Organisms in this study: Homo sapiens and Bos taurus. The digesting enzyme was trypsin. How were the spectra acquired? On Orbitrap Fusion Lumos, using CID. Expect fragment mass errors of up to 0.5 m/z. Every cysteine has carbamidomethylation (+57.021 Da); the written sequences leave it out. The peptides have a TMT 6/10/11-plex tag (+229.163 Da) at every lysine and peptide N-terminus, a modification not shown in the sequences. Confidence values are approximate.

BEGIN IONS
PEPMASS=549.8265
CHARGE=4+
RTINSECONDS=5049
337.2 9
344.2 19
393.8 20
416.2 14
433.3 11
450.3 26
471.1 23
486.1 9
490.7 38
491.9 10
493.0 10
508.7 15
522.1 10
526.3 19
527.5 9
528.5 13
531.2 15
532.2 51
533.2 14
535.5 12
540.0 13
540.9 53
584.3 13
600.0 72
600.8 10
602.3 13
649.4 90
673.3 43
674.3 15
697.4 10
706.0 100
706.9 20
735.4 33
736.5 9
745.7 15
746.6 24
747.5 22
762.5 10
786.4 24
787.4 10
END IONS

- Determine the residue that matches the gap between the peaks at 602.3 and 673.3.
  The gap amounts to 71.0; the matching residue is alanine (A) at residue mass 71.0.

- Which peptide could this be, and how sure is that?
  MIQAILVFNNHGKPR 0.99

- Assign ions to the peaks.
  - y7 2+, 526.3
- y8 2+, 600.0
- y9 2+, 649.4
- y10 2+, 706.0
- y11 2+, 762.5
- b3, 602.3
- b4, 673.3
- b5, 786.4
- b3-H2O, 584.3
- b4 M+1, 674.3
- b5 M+1, 787.4